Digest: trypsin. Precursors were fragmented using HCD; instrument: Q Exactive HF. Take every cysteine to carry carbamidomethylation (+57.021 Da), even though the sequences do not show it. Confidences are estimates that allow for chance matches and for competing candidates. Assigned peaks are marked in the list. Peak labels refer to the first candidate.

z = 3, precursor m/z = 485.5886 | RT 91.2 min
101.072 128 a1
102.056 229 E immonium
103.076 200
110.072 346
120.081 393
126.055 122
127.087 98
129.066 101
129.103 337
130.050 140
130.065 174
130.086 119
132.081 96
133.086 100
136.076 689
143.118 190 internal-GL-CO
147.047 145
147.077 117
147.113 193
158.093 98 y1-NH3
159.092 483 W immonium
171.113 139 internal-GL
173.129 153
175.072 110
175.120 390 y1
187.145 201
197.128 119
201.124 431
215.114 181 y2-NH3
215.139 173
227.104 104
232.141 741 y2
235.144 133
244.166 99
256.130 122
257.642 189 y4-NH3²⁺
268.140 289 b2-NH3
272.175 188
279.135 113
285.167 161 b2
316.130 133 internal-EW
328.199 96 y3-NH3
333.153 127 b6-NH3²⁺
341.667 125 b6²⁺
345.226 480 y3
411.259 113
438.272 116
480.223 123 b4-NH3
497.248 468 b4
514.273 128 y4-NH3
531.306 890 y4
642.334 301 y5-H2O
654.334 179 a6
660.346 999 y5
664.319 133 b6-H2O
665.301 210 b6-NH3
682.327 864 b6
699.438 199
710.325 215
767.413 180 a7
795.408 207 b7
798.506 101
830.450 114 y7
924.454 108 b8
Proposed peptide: QRPDQGLEWIGR (99%)
Modified residues: none
Calculated mass: 1453.7426 Da
Error: +0.9 ppm
Matched intensity: 60%
Bonds covered: 9 of 11
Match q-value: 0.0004